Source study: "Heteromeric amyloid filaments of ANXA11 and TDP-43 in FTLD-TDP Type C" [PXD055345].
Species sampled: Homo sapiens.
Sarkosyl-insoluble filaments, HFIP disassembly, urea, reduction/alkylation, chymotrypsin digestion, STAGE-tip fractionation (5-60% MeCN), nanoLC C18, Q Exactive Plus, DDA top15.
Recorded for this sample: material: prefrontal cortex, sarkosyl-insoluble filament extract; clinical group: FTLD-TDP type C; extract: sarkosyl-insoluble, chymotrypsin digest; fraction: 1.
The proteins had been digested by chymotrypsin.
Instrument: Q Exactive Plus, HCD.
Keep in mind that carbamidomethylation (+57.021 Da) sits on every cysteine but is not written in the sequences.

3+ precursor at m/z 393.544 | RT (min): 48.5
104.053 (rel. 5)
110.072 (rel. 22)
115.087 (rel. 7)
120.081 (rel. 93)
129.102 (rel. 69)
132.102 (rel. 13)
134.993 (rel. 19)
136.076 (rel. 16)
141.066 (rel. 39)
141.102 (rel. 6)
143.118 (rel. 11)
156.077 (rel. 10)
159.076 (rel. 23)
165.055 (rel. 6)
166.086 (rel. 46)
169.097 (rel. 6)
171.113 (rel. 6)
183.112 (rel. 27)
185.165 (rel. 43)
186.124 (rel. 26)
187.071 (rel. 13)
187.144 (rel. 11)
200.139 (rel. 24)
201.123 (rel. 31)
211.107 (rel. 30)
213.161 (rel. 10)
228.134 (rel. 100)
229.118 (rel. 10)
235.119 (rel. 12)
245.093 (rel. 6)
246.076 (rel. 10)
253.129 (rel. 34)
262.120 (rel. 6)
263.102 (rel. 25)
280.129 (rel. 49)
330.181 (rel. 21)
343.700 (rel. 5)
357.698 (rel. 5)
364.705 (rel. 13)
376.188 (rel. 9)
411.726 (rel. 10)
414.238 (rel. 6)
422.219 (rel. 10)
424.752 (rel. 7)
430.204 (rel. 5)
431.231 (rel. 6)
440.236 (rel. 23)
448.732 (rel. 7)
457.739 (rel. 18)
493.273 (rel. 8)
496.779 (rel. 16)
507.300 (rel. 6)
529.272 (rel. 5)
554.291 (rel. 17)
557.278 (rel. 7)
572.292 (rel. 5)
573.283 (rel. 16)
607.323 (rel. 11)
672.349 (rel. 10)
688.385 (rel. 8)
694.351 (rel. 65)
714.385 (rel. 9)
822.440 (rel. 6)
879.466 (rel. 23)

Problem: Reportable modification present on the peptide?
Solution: None.

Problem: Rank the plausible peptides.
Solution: ADLGKSARDVF
Match confidence: 0.99
Alternative assignments: none

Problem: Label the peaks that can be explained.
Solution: 166.086 -> y1, 607.323 -> y5, 694.351 -> y6, 822.440 -> y7, 411.726 -> y7²⁺, 879.466 -> y8, 440.236 -> y8²⁺, 496.779 -> y9²⁺, 554.291 -> y10²⁺, 187.071 -> b2, 457.739 -> b9²⁺, 431.231 -> y8-H2O²⁺, 448.732 -> b9-H2O²⁺, 159.076 -> a2, 430.204 -> SARD internal, 120.081 -> immonium F